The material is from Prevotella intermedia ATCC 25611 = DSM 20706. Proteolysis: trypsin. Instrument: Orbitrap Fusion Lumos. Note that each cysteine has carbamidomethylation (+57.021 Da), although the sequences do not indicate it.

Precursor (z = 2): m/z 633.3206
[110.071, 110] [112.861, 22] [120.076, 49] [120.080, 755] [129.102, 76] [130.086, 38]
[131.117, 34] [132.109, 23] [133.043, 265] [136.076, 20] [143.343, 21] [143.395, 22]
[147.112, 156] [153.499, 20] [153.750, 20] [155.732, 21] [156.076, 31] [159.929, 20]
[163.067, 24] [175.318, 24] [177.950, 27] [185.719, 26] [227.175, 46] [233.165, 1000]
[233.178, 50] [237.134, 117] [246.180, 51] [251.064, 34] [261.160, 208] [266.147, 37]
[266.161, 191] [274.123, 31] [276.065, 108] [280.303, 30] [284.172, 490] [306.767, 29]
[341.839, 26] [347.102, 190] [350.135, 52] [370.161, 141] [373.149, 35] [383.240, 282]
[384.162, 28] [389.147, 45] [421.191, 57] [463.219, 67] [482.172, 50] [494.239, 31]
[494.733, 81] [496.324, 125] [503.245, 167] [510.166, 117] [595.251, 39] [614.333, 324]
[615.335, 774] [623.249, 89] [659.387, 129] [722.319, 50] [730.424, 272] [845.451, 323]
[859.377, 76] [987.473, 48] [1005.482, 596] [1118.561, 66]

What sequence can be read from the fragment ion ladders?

The precursor appears at m/z 633.3206 with charge 2+; its neutral mass is 1264.627 Da.

The y-ion series, read from the C-terminus, with a start of 19.018 (water plus a proton):
y1 147.112: +128.094 = K
y2 284.172: +137.060 = H
y3 383.240: +99.068 = V
y4 496.324: +113.084 = L/I
y5 659.387: +163.063 = Y
y6 730.424: +71.037 = A
y7 845.451: +115.027 = D
y8 1005.482: +160.031 = C(+57.02)
y9 1118.561: +113.079 = L/I
Between the last y ion and the whole peptide (MH+): 147.07 = F

b-ion ladder, read starting at the N-terminus, from a single proton (1.007):
b2 261.160: +260.153 = a gap that may be F + L/I (this step gives no order)
b3 421.191: +160.031 = C(+57.02)

Matched peptide: FLCDAYIVHK. Calculated mass: 1264.627 Da. These steps cannot tell L from I.

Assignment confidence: 0.99
Assigned peaks:
110.071  immonium H
120.080  immonium F
129.102  y1-18
130.086  y1-17
133.043  immonium C(cam)
136.076  immonium Y
147.112  y1
233.165  a2
237.134  internal-VH
261.160  b2
266.161  y2-18
274.123  internal-LC
276.065  internal-CD
284.172  y2
347.102  internal-CDA
350.135  internal-DAY
383.240  y3
389.147  internal-LCD
421.191  b3
463.219  internal-DAYI
494.239  y8-18^2
494.733  y8-17^2
496.324  y4
503.245  y8^2
510.166  internal-CDAY
659.387  y5
730.424  y6
845.451  y7
987.473  y8-18
1005.482  y8
1118.561  y9